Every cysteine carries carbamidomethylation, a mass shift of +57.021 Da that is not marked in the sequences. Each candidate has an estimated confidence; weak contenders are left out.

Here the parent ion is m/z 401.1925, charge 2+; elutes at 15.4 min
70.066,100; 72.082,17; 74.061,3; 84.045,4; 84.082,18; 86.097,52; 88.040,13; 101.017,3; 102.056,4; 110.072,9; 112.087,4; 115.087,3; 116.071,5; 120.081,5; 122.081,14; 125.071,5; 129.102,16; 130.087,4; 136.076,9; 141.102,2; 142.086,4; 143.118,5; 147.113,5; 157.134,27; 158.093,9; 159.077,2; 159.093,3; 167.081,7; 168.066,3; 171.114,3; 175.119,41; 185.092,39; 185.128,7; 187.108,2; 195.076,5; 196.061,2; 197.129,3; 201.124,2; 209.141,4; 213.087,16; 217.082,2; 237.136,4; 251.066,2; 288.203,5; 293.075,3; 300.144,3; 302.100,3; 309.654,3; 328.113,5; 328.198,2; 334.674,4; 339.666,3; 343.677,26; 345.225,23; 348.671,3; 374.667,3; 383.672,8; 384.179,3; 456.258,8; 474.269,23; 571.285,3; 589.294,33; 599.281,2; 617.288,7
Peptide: DPDEGIR
Confidence in the match: fair
Lower-ranked matches: DPDEVAR (speculative)
Annotation (best match):
mz,ion
175.119,y(1)
288.203,y(2)
345.225,y(3)
474.269,y(4)
589.294,y(5)
343.677,y(6)++
213.087,b(2)
328.113,b(3)
158.093,y(1)-NH3
328.198,y(3)-NH3
456.258,y(4)-H2O
571.285,y(5)-H2O
334.674,y(6)-H2O++
195.076,b(2)-H2O
88.040,a(1)
185.092,a(2)
143.118,GI-CO internal
171.114,GI internal
302.100,DEG internal
70.066,Imm-P
84.045,Imm-E-H2O
86.097,Imm-L/I
102.056,Imm-E
112.087,Imm-R-NH3

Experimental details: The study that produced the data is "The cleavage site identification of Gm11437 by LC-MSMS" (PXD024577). The sample under study is from Mus musculus. The sample: strain: Sf9 cells; material: purified protein from culture medium (gel band); genotype: expression of mouse Gm11437-FLAG-His; extract: in-gel digestion. Digestion enzyme: trypsin. Spectra from Q Exactive.